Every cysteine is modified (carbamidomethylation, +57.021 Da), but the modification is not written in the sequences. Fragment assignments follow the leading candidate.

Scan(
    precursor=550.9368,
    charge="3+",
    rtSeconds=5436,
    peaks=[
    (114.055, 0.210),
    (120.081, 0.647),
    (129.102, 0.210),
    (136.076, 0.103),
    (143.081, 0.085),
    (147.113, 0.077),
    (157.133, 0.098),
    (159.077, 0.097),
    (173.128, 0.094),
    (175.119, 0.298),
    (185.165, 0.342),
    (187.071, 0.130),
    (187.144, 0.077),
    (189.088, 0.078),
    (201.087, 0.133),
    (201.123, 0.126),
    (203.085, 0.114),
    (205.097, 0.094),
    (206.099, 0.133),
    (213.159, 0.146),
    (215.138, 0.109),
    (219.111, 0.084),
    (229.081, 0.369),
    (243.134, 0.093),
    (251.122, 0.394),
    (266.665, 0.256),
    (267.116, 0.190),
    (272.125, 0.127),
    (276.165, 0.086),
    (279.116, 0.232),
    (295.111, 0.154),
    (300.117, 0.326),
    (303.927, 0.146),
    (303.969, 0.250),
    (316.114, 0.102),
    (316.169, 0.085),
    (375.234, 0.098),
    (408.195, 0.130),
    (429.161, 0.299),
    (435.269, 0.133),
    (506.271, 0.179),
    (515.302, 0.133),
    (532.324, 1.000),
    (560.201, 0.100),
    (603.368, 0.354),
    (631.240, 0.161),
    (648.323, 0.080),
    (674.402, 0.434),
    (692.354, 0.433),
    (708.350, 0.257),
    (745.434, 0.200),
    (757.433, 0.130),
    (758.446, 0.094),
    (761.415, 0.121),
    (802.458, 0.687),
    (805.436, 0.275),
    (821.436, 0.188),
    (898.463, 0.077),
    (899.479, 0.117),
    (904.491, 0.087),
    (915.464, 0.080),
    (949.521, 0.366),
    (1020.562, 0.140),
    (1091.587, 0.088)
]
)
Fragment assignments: y1 at 175.119; y3 at 435.269; y4 at 532.324; y4^2 at 266.665; y5 at 603.368; y6 at 674.402; y7 at 745.434; y8 at 802.458; y9 at 949.521; y10 at 1020.562; y11 at 1091.587; b1 at 114.055; b2 at 229.081; b3 at 300.117; b4 at 429.161; b5 at 560.201; b6 at 631.240; y4-17 at 515.302; a2 at 201.087; a3 at 272.125; internal AA at 143.081; internal DA-28 at 159.077; internal DA at 187.071; internal MA at 203.085; internal FG at 205.097; internal AF at 219.111; internal DAE at 316.114; imm F at 120.081
Leading candidate: (+42.01)-ADAEMAAFGAAAPFLR
Match confidence: 99%
Lower-ranked matches: none in contention
Chemical formula: C74H111N19O22S | Theoretical neutral mass: 1649.7872 Da | Error: +0.8 ppm | Matched intensity: 56% | Cleavages seen: 14 of 15 | From protein: Myosin-7 (Myh7, Q91Z83) | Location: 2-17 | Observed mass: 1649.789 Da

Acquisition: organism=Mus musculus. Cleaved with trypsin. Fragmentation: HCD; instrument: Q Exactive HF.